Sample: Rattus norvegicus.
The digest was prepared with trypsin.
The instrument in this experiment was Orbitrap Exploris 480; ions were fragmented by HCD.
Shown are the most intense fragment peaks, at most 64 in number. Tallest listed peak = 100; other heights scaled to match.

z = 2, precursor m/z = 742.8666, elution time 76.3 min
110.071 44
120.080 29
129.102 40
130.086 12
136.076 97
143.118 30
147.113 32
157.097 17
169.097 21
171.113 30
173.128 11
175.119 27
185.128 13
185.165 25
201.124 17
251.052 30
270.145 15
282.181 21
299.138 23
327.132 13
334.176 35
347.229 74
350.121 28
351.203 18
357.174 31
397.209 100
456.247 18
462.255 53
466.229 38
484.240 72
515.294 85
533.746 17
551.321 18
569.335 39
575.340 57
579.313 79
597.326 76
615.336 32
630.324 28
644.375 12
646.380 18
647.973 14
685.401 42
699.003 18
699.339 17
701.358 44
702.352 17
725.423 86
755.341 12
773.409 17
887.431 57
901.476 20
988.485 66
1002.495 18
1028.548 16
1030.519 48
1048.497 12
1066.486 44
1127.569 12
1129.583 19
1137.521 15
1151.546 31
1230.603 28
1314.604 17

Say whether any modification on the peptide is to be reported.
No.

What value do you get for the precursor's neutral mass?
From (m/z − 1.00728) × 2 we get 1483.719 Da.

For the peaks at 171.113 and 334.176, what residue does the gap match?
Taking the difference yields 163.063, in agreement with tyrosine (Y), residue mass 163.063.

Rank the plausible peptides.
AVYYTWADPVGSR - 99%

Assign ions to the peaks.
175.12 [y(1)]; 515.29 [y(5)]; 630.32 [y(6)]; 701.36 [y(7)]; 887.43 [y(8)]; 988.49 [y(9)]; 1151.55 [y(10)]; 1314.60 [y(11)]; 171.11 [b(2)]; 334.18 [b(3)]; 143.12 [a(2)]; 136.08 [imm. Y]
Likely interfering peptide: TC(mmts)VAPDVFAENM(ox)K/2 at m/z 743.83, with 147.11 [y(1)]; 251.05 [b(2)]; 350.12 [b(3)]; 755.34 [y(6)]; 1066.49 [y(9)]; 1137.52 [y(10)]